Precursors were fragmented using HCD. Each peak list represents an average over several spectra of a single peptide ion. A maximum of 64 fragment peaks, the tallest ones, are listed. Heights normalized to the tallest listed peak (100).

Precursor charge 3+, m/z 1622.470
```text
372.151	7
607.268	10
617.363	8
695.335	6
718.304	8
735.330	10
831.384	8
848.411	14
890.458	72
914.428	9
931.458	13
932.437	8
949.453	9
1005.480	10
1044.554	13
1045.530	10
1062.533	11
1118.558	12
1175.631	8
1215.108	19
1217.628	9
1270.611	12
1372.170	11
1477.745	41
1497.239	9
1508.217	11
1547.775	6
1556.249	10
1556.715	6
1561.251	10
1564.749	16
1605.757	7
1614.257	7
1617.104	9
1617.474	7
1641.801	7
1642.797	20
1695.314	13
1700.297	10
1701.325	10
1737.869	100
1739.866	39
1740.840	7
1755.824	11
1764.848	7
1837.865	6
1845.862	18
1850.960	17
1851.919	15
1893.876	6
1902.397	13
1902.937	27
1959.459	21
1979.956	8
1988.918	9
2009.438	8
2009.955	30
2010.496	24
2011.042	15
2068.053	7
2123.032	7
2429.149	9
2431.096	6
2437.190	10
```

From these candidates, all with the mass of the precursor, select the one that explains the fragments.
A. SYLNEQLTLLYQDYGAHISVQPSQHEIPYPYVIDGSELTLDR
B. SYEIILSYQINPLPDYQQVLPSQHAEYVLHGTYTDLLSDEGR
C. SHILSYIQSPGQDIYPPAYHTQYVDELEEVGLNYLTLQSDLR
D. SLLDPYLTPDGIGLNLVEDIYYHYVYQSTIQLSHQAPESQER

A = SYLNEQLTLLYQDYGAHISVQPSQHEIPYPYVIDGSELTLDR. In terms of matched b and y ions, the counts are 30 for A, 1 for B, 1 for C and 0 for D.

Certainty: high, 99%
What each peak is: 372.151 -> int. NEQ; 607.268 -> b5; 617.363 -> y5; 718.304 -> b6-NH3; 735.330 -> b6; 831.384 -> b7-NH3; 848.411 -> b7; 890.458 -> y8; 931.458 -> b8-H2O; 932.437 -> b8-NH3; 949.453 -> b8; 1005.480 -> y9; 1044.554 -> b9-H2O; 1045.530 -> b9-NH3; 1062.533 -> b9; 1118.558 -> y10; 1175.631 -> b10; 1215.108 -> y21++; 1217.628 -> y11; 1270.611 -> y22-NH3++; 1372.170 -> y24++; 1477.745 -> y13; 1497.239 -> y26++; 1508.217 -> b26++; 1556.249 -> b27-NH3++; 1561.251 -> y28++; 1564.749 -> b27++; 1642.797 -> y29++; 1700.297 -> y30++; 1737.869 -> y15; 1755.824 -> y31-NH3++; 1845.862 -> y32++; 1850.960 -> y16; 1893.876 -> y33-NH3++; 1902.397 -> y33++; 1979.956 -> y17; 2009.438 -> y35++; 2009.955 -> b17; 2123.032 -> b18; 2429.149 -> y21; 2437.190 -> b21